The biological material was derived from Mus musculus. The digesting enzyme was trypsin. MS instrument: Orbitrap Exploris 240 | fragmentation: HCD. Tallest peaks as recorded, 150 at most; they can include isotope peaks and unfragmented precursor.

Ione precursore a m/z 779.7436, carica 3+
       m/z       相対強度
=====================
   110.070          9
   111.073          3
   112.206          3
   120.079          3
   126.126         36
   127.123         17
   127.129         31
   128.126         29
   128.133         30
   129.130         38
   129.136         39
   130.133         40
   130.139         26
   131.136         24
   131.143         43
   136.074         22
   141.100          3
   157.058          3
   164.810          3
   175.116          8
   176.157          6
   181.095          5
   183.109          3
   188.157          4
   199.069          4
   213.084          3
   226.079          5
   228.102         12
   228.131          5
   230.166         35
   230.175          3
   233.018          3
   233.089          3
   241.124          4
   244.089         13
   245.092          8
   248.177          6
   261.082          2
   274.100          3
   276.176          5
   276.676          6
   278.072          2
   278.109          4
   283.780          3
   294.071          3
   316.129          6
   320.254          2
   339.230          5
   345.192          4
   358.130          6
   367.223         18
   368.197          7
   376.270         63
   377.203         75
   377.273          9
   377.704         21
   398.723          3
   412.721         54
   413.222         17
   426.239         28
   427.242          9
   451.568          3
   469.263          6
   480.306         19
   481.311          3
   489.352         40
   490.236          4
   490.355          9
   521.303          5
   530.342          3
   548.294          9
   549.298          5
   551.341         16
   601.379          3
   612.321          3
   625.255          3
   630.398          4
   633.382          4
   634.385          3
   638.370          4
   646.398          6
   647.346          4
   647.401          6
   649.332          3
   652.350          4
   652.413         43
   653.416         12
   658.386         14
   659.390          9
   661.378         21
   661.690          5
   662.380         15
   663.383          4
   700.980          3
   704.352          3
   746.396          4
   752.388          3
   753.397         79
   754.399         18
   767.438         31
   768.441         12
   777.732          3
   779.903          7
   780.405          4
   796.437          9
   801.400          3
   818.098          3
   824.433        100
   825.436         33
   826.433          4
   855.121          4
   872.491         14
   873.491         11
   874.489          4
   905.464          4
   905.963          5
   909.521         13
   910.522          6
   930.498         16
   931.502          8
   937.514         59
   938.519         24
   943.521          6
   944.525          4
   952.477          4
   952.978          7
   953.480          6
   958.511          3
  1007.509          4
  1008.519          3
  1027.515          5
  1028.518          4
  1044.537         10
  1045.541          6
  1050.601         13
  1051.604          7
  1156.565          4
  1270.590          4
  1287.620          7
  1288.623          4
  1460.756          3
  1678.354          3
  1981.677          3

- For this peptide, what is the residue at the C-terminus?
  K (lysine).

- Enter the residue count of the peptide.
  Peptide length = 16 residues.

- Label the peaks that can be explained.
  824.433 b6
753.397 b5
377.203 b5^2
376.270 y1
937.514 b7
412.721 b6^2
131.143 reporter ion
652.413 y3
130.133 reporter ion
489.352 y2
129.136 reporter ion
129.130 reporter ion
126.126 reporter ion
230.166 whole tag
825.436 b6 iso1
127.129 reporter ion
767.438 y4
128.133 reporter ion
128.126 reporter ion
130.139 reporter ion
131.136 reporter ion
938.519 b7 iso1
136.074 immonium Y
377.704 b5^2 iso1
480.306 b2
754.399 b5 iso1
367.223 b1
127.123 reporter ion
413.222 b6^2 iso1
551.341 b3
930.498 y5
1050.601 b8
909.521 a7
244.089 int. NE
653.416 y3 iso1
768.441 y4 iso1
1044.537 y6
796.437 a6
110.070 immonium H
377.273 y1 iso1
490.355 y2 iso1
931.502 y5 iso1
1051.604 b8 iso1
1287.620 y8
368.197 b5-H2O^2
469.263 b7^2
1045.541 y6 iso1
910.522 a7 iso1
358.130 int. NEN
228.131 int. IN
226.079 int. NE-H2O
276.176 b3^2
339.230 a1
1027.515 y6-NH3
647.346 b10^2
638.370 b4
1028.518 y6-NH3 iso1
1156.565 y7-NH3
1288.623 y8 iso1
826.433 b6 iso2
1270.590 y8-NH3
278.109 int. NY
481.311 b2 iso1
274.100 int. ASD

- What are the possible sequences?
  (tmt)-HLASDAIINENYDYLK(tmt)
Certainty: confident, 99%
Could also be: n/a